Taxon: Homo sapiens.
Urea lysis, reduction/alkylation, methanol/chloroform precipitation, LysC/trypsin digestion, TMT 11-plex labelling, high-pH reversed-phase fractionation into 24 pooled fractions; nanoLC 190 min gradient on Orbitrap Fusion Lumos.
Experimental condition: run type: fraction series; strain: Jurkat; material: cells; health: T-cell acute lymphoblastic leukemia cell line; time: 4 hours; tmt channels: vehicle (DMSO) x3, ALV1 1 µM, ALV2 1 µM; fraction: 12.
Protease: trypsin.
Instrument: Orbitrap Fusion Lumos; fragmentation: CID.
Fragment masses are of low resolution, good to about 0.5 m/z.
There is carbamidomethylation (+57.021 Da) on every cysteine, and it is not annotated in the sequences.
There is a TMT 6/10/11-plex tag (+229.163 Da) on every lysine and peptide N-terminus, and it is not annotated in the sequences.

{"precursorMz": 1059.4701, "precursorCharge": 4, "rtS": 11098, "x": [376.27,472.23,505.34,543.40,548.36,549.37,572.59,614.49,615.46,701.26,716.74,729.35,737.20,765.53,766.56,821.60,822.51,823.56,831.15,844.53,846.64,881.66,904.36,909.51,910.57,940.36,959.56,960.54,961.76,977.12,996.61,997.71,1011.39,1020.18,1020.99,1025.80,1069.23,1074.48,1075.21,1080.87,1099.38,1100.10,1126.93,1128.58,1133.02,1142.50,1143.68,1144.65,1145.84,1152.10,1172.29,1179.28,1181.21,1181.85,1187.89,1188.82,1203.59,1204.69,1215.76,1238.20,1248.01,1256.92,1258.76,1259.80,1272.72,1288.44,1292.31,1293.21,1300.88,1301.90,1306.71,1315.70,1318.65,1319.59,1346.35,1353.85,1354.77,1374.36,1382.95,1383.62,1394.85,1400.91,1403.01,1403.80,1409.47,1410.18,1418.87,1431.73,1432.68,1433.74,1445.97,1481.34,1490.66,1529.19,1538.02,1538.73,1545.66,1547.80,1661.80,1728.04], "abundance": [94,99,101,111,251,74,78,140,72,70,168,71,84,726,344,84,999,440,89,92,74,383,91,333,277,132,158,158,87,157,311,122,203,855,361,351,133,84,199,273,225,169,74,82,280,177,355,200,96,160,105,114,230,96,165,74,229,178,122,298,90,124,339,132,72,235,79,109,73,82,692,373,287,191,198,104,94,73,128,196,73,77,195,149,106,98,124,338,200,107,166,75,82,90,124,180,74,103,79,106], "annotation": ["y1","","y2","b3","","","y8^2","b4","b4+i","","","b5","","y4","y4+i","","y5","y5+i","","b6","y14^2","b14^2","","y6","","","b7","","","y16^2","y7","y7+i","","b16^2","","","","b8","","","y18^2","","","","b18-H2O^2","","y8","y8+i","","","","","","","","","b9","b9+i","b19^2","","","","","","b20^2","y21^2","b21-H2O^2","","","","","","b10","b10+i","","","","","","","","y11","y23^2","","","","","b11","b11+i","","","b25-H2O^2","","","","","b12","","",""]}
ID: NQAADDDDEDLNDTNYDEFNGYAGSLFSSGPYEK 99%
Modified residues: only the fixed ones | Molecular formula: C176[13C]8H262N42[15N]2O71 | Calculated monoisotopic mass: 4233.8453 Da | Error: +1.4 ppm | Matched intensity: 49% | Bond coverage: 24 of 33 | Source protein: Pre-mRNA-processing factor 6 (PRPF6, O94906) | Taxon: Homo sapiens